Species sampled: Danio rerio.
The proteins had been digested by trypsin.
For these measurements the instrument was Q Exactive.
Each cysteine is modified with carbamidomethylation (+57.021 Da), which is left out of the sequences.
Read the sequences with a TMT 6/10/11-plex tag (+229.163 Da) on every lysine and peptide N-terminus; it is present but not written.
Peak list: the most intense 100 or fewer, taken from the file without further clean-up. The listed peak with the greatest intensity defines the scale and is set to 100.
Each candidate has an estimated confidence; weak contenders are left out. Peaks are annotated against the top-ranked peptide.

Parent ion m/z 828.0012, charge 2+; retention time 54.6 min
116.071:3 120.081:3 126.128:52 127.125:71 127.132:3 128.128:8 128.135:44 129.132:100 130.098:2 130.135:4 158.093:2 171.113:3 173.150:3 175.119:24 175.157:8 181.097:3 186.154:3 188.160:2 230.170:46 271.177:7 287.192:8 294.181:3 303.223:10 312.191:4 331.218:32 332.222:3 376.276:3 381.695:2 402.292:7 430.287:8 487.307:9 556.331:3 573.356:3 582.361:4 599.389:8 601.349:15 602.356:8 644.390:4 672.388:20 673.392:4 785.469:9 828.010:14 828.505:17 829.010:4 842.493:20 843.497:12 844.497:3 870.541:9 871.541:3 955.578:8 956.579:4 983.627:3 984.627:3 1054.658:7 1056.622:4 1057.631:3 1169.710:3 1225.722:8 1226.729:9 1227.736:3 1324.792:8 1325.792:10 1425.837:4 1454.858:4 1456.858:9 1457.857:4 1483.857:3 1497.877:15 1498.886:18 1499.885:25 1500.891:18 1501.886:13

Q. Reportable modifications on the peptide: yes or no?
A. No, nothing to report.

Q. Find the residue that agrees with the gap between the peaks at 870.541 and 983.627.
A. It works out to 113.086, which fits leucine or isoleucine (L/I) (residue mass 113.084).

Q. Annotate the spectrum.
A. 175.119 [y1], 599.389 [y5], 870.541 [y8], 983.627 [y9], 1054.658 [y10], 1225.722 [y12], 1324.792 [y13], 331.218 [b1], 430.287 [b2], 487.307 [b3], 601.349 [b4], 672.388 [b5], 785.469 [b6], 842.493 [b7], 955.578 [b8], 1056.622 [b9], 158.093 [y1-NH3], 271.177 [y2-NH3], 582.361 [y5-NH3], 303.223 [a1], 402.292 [a2], 573.356 [a4], 644.390 [a5], 828.010 [parent^2+], 171.113 [internal LG], 294.181 [internal ITP-H2O], 312.191 [internal ITP], 230.170 [whole tag], 126.128 [reporter ion], 127.125 [reporter ion], 127.132 [reporter ion], 128.128 [reporter ion], 128.135 [reporter ion], 129.132 [reporter ion], 130.135 [reporter ion], 332.222 [b1 iso1], 602.356 [b4 iso1], 673.392 [b5 iso1], 828.505 [parent^2+ iso1], 829.010 [parent^2+ iso2], 843.497 [b7 iso1], 844.497 [b7 iso2], 871.541 [y8 iso1], 956.579 [b8 iso1], 984.627 [y9 iso1], 1057.631 [b9 iso1], 1226.729 [y12 iso1], 1227.736 [y12 iso2], 1325.792 [y13 iso1]

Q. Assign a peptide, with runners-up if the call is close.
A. TVGNALGITPTIIR
Estimated probability: 0.99

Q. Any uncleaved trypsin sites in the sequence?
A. Zero missed sites.

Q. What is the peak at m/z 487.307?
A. The m/z 487.307 peak is b3, meaning the first 3 residues (TVG), charge 1+.

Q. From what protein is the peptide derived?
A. Aminopeptidase-like 1 (npepl1, Q561T4), residues 203 to 216.

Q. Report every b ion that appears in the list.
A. b1, b2, b3, b4, b5, b6, b7, b8 and b9.